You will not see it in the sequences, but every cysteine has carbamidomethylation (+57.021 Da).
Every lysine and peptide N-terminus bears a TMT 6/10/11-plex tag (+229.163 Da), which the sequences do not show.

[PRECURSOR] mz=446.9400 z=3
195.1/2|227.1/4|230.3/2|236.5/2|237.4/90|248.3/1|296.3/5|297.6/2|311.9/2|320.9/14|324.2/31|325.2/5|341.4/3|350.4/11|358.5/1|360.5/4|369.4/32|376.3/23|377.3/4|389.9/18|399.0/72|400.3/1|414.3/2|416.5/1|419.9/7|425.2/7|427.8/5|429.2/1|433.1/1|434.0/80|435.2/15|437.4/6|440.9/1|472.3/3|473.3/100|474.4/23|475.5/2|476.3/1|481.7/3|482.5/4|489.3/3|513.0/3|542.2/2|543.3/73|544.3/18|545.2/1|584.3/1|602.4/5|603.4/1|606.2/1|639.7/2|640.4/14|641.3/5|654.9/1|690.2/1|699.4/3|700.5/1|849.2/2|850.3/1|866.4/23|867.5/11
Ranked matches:
* ALEPPEPK	0.99
Modified residues: only the fixed ones | Chemical formula: C56[13C]8H105N11[15N]2O17 | Precursor error: +1.6 ppm | Bonds covered: 6 of 7 | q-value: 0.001 | Source protein: Cell division control protein 42 homolog (CDC42, P60953) | Position in protein: 176-183 | Observed mass: 1337.798 Da | Order not shown by the fragments: A1-L2
Fragment annotation: y2 at 473.3; y2++ at 237.4; b6++ at 434.0; b3 at 543.3; y5++ at 399.0; b5++ at 369.4; y1 at 376.3; b6 at 866.4; y2 isotope at 474.4; b3 isotope at 544.3; y5-H2O++ at 389.9; b4 at 640.4; b4++ at 320.9; b6 isotope at 867.5; y4++ at 350.4; b4 isotope at 641.3; y3 at 602.4; y1 isotope at 377.3; b7++ at 482.5; y4 at 699.4; b2 at 414.3; y4 isotope at 700.5; y3 isotope at 603.4

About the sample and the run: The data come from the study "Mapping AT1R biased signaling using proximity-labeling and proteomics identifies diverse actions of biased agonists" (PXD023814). Sample species: Homo sapiens. Digestion: trypsin. Peptides were fragmented with CID. Fragments were measured at unit resolution, so match them within 0.5 m/z.